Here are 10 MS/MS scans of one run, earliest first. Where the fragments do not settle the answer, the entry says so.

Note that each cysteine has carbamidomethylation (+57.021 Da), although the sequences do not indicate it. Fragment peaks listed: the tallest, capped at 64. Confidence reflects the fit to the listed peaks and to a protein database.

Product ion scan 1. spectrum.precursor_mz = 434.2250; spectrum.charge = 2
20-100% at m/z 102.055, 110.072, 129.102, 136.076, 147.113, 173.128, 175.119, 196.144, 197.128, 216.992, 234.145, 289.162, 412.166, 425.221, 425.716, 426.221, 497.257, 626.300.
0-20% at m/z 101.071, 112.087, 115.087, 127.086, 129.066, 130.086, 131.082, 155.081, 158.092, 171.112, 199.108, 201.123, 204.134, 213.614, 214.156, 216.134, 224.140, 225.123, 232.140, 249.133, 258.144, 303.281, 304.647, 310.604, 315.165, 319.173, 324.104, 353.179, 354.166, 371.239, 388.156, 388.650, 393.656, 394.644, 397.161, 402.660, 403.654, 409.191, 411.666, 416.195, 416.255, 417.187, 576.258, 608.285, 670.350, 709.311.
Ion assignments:
101.071,a(1)
102.055,Imm-E
110.072,Imm-H
112.087,Imm-R-NH3
158.092,y(1)-NH3
175.119,y(1)
214.156,a(2)
224.140,b(2)-H2O
225.123,b(2)-NH3
249.133,y(4)^2+
289.162,y(2)
304.647,y(5)-H2O^2+
353.179,b(3)-H2O
354.166,b(3)-NH3
409.191,y(3)-NH3
425.221,p-H2O^2+
425.716,p-NH3^2+
426.221,y(3)
497.257,y(4)
608.285,y(5)-H2O
626.300,y(5)
Top hit: QLEAHNR
Chance of being right: 99%
Elemental formula: C35H58N14O12
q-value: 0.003

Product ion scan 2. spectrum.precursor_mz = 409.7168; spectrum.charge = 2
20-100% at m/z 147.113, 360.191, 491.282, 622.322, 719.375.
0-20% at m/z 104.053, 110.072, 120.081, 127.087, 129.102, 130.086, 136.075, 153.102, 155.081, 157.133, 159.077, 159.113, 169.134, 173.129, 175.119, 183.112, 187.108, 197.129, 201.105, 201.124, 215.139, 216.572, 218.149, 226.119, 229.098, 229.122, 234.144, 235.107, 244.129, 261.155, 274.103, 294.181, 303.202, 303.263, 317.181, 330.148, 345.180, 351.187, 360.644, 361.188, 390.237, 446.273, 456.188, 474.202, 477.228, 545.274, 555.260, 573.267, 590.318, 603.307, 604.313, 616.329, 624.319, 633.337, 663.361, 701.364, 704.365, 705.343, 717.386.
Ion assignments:
129.102,y(1)-H2O
130.086,y(1)-NH3
147.113,y(1)
201.124,a(2)
229.122,b(2)
244.129,y(2)-NH3
261.155,y(2)
477.228,y(4)
590.318,y(5)
705.343,y(6)
Top hit: LDISENK
Chance of being right: 90%
Elemental formula: C34H59N9O14
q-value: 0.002
Probably co-isolated: VPMTSGVK (2+), giving b(2) 197.129, y(3) 303.202, y(4) 390.237, y(5) 491.282, b(6) 573.267, y(6) 622.322, y(7) 719.375

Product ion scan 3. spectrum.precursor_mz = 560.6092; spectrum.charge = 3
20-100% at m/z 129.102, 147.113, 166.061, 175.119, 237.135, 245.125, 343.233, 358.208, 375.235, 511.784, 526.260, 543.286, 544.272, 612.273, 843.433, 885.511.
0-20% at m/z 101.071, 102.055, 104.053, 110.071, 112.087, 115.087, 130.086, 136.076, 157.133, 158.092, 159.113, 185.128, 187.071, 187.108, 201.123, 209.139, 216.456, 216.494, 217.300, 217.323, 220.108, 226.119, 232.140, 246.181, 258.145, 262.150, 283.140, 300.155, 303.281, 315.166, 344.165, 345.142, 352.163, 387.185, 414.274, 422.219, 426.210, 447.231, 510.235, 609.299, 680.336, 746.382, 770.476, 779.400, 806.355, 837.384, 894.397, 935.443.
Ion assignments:
101.071,Imm-Q
102.055,Imm-E
112.087,Imm-R-NH3
158.092,y(1)-NH3
175.119,y(1)
232.140,y(2)
283.140,internal QPG
300.155,internal GLE
345.142,internal ESQ
387.185,internal GLES
422.219,y(8)^2+
426.210,b(4)
447.231,y(4)
526.260,y(10)-NH3^2+
612.273,b(6)
746.382,y(7)
837.384,b(8)
843.433,y(8)
Top hit: RGPDGEPQPGLESQGR
Chance of being right: 90%
Elemental formula: C68H110N24O26
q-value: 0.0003
Probably co-isolated: VHDSAVVAPVK (2+), giving y(1) 147.113, b(2) 237.135, y(2) 246.181, y(3) 343.233, b(3) 352.163, y(4) 414.274, b(6) 609.299, y(8) 770.476, b(8) 779.400

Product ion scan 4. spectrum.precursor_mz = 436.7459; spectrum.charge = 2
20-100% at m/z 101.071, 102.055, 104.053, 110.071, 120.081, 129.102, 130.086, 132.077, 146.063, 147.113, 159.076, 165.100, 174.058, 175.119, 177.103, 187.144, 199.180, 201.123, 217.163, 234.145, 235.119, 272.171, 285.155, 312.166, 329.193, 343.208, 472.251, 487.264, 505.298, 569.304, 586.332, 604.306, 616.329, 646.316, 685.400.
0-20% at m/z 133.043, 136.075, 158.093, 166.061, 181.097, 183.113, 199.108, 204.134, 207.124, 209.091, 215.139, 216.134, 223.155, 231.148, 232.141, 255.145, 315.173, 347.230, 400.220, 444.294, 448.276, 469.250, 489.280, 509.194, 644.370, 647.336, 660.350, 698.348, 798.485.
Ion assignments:
102.055,Imm-E
158.093,y(1)-NH3
175.119,y(1)
199.180,a(2)
646.316,y(5)
Top hit: ILLEDNR
Chance of being right: 25%
Other possibilities: IIIEDNR (confidence 25%); PGKGADLSK (confidence 10%); anything else (confidence 40%)
Probably co-isolated: NCPHIVVGTPGR (3+), giving y(2) 232.141, y(3) 329.193, y(5) 487.264, b(4) 509.194, y(6) 586.332, y(7) 685.400, y(8) 798.485

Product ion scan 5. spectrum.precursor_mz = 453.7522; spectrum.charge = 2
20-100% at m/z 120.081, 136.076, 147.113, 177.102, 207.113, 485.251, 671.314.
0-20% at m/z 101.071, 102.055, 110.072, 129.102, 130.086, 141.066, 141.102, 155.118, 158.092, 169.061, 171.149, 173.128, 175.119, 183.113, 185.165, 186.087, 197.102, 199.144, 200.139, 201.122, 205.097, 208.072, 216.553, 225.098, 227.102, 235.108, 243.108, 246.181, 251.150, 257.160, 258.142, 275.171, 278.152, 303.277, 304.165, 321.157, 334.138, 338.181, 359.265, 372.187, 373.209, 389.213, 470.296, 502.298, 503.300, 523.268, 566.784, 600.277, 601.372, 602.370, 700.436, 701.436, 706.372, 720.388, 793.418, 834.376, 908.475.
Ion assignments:
102.055,Imm-E
129.102,y(1)-H2O
130.086,y(1)-NH3
147.113,y(1)
173.128,a(2)
183.113,b(2)-H2O
201.122,b(2)
278.152,y(2)
706.372,y(6)
793.418,y(7)
Top hit: LSESVLMK
Chance of being right: 90%
Elemental formula: C39H71N9O13S
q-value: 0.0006
Probably co-isolated: AYADFYR (2+), giving y(1) 175.119, b(2) 235.108, y(2) 338.181, y(3) 485.251, y(4) 600.277, y(5) 671.314, y(6) 834.376

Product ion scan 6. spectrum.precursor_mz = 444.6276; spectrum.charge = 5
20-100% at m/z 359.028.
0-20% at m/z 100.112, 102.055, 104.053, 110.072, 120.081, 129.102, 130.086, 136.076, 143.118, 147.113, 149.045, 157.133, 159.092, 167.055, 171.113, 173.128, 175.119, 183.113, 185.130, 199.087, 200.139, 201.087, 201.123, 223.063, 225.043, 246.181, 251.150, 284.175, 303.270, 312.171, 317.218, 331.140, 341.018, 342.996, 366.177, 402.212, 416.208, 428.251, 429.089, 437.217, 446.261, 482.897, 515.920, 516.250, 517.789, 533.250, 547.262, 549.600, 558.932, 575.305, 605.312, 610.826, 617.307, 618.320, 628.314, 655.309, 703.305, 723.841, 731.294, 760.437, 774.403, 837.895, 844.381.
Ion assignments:
102.055,Imm-E
110.072,Imm-H
129.102,y(1)-H2O
130.086,y(1)-NH3
147.113,y(1)
201.123,a(2)
246.181,y(2)
317.218,y(3)
366.177,b(3)
416.208,b(7)^2+
428.251,y(4)-H2O
446.261,y(4)
515.920,b(13)^3+
516.250,b(13)^3+ 13C
558.932,b(14)^3+
837.895,b(14)^2+
Top hit: DLHIQSHISENRDEVEAVK
Chance of being right: 90%
Elemental formula: C93H151N29O34
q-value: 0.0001

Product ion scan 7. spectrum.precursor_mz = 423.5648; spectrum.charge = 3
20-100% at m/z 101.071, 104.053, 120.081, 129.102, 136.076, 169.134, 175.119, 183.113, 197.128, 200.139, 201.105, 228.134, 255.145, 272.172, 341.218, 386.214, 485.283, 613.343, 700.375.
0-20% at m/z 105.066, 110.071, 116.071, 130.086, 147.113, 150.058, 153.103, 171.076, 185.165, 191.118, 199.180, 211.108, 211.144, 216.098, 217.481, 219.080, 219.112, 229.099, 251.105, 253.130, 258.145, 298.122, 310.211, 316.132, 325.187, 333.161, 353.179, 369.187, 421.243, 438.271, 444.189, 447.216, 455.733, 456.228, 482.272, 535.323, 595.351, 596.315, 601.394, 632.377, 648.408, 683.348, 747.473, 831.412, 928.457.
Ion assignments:
101.071,Imm-Q
104.053,Imm-M
175.119,y(1)
200.139,a(2)
201.105,internal PM-CO
211.108,b(2)-NH3
211.144,internal IP
216.098,internal SQ
219.080,internal MS
228.134,b(2)
229.099,internal PM
255.145,y(2)-NH3
272.172,y(2)
298.122,internal PMS-H2O
316.132,internal PMS
325.187,internal NIP
341.218,b(3)
369.187,y(3)-NH3
386.214,y(3)
421.243,b(4)-NH3
438.271,b(4)
444.189,internal PMSQ
455.733,y(8)-H2O^2+
456.228,y(8)-NH3^2+
485.283,y(4)
596.315,y(5)-NH3
613.343,y(5)
683.348,y(6)-NH3
700.375,y(6)
831.412,y(7)
Top hit: LNIPMSQVNPR
Chance of being right: 99%
Elemental formula: C54H93N17O16S
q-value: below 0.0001

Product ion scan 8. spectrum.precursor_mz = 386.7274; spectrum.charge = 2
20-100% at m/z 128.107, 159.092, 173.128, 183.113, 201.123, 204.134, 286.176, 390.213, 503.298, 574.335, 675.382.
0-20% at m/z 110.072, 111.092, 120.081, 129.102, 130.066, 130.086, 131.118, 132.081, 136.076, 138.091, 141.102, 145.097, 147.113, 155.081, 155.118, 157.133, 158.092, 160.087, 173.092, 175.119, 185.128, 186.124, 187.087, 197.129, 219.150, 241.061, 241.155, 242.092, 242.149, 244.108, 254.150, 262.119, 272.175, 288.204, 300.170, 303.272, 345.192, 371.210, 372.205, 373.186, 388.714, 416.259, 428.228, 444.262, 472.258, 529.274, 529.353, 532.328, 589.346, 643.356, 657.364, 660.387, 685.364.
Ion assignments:
158.092,y(1)-NH3
159.092,Imm-W
175.119,y(1)
244.108,b(2)
288.204,y(2)
428.228,b(4)
Top hit: GWALGIR
Chance of being right: 90%
Elemental formula: C36H57N11O8
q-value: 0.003

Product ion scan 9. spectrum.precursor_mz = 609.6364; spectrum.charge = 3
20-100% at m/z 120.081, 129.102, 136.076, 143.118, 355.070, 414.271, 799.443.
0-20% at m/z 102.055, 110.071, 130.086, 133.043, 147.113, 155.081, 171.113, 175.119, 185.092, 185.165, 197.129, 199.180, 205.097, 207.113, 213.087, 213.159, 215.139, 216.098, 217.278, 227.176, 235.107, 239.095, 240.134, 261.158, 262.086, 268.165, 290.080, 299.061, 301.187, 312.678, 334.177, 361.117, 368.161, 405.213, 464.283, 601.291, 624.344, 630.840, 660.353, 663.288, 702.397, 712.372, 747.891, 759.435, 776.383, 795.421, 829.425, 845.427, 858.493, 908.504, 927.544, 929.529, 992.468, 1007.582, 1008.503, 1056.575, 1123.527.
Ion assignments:
102.055,Imm-E
136.076,Imm-Y
175.119,y(1)
216.098,b(2)
312.678,y(6)^2+
624.344,y(6)
660.353,y(13)^2+
Top hit: SQEYLLDEGPAPGTPPR
Chance of being right: 90%
Elemental formula: C80H123N21O28
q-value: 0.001
Probably co-isolated: GIYAYGFEKPSAIQQR (3+), giving b(2) 171.113, b(3) 334.177, b(4) 405.213, y(7) 799.443, y(8) 927.544, y(9) 1056.575

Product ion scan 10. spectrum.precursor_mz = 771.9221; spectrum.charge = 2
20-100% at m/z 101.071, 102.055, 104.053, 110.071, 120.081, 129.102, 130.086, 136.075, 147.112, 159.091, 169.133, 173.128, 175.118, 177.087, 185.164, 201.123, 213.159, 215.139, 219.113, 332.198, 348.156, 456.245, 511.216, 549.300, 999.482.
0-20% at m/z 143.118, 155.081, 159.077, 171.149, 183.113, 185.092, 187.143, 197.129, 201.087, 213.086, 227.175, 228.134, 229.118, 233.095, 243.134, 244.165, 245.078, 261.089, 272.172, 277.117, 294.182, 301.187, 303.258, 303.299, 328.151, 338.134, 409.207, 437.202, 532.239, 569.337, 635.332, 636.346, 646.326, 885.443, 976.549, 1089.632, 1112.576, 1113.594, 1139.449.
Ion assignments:
104.053,Imm-M
120.081,Imm-F
129.102,y(1)-H2O
130.086,y(1)-NH3
147.112,y(1)
219.113,b(2)
332.198,b(3)
456.245,y(4)
569.337,y(5)
885.443,y(8)
999.482,y(9)
1112.576,y(10)
Top hit: FAIVLNAMNLPPDK
Chance of being right: 99%
Elemental formula: C71H115N17O19S
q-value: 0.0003

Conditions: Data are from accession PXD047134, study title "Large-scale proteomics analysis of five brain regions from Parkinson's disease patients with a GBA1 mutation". The sample analysed here came from Homo sapiens. Recorded for this sample: material: brain tissue; clinical group: control. Digestion of the proteins employed trypsin. How were the spectra acquired? On Q Exactive HF, using HCD.